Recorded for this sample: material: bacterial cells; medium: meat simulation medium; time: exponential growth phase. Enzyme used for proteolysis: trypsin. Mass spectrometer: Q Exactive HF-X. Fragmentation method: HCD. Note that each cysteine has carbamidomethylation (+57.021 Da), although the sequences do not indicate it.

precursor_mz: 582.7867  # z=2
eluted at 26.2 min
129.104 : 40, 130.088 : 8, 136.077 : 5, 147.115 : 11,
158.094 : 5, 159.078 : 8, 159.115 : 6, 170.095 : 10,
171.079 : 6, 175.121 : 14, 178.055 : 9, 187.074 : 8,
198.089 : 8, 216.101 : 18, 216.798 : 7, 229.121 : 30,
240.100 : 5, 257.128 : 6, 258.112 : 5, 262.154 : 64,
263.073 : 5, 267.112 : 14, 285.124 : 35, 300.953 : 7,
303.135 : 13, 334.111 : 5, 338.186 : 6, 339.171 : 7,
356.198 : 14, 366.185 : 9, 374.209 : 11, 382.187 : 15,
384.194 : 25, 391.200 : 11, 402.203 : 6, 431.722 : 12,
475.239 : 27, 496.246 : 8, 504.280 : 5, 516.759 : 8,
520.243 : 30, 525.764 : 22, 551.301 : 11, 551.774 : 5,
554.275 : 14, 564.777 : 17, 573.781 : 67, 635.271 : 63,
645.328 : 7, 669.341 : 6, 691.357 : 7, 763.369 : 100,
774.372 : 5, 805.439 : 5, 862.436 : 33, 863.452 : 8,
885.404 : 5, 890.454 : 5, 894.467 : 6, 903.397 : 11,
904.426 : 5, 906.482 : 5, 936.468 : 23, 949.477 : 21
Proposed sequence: GGTSVKDEESR [0.99]
Mods: none; Elemental formula: C45H77N15O21; Calculated monoisotopic mass: 1163.5418 Da; Precursor mass error: +14.6 ppm; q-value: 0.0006; Measured neutral mass: 1163.559 Da; Peptide ends: one end was not made by the enzyme
Labelled peaks: 763.369 y6 | 573.781 prec-H2O++ | 262.154 y2 | 635.271 y5 | 285.124 b4-H2O | 862.436 y7 | 520.243 y4 | 475.239 y8++ | 384.194 b5-H2O | 525.764 y9++ | 949.477 y8 | 216.101 b3 | 382.187 y6++ | 554.275 y10++ | 175.121 y1 | 303.135 b4 | 431.722 y7++ | 374.209 a5 | 391.200 y3 | 159.078 int(GT) | 516.759 y9-H2O++ | 198.089 b3-H2O | 645.328 b7 | 402.203 b5 | 885.404 b9-H2O | 158.094 y1-NH3 | 774.372 b8